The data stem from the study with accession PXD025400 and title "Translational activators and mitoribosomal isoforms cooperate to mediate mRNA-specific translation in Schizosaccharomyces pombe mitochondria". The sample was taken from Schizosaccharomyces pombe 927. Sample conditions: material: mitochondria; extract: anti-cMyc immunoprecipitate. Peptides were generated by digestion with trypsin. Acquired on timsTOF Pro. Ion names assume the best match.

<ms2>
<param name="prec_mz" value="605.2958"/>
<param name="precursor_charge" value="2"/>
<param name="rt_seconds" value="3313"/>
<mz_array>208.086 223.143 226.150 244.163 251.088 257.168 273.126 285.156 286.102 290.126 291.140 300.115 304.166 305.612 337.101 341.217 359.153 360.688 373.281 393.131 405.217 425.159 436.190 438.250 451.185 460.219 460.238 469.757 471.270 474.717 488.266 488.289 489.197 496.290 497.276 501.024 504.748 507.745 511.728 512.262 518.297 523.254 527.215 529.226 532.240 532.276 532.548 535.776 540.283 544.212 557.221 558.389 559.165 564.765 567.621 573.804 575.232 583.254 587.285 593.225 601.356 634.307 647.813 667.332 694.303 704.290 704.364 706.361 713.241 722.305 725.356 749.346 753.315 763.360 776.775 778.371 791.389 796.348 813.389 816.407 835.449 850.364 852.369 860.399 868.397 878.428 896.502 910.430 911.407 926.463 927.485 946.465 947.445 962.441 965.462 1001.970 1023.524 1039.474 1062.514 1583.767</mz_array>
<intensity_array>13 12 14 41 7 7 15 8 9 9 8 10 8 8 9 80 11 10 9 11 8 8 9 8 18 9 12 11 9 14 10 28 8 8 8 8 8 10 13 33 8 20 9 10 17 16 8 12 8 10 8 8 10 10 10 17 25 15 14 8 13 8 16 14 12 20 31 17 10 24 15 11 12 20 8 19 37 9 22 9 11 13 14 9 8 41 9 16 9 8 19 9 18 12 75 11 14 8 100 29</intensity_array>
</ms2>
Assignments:
244.16 → y2
341.22 → y3
488.29 → y4
704.36 → y6
791.39 → y7
878.43 → y8
965.46 → y9
1062.51 → y10
722.31 → b7
947.45 → y9-H2O
474.72 → y9-NH3²⁺
704.29 → b7-H2O
304.17 → a3
694.30 → a7
451.19 → int. SSEF
575.23 → int. PSSSSE
Candidate sequences: {"FPSSSSEFPPK": "99%"}
Mods: none | Error: +4.7 ppm | Matched intensity: 37% | Bonds covered: 8 of 10 | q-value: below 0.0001 | Protein's organism: Schizosaccharomyces pombe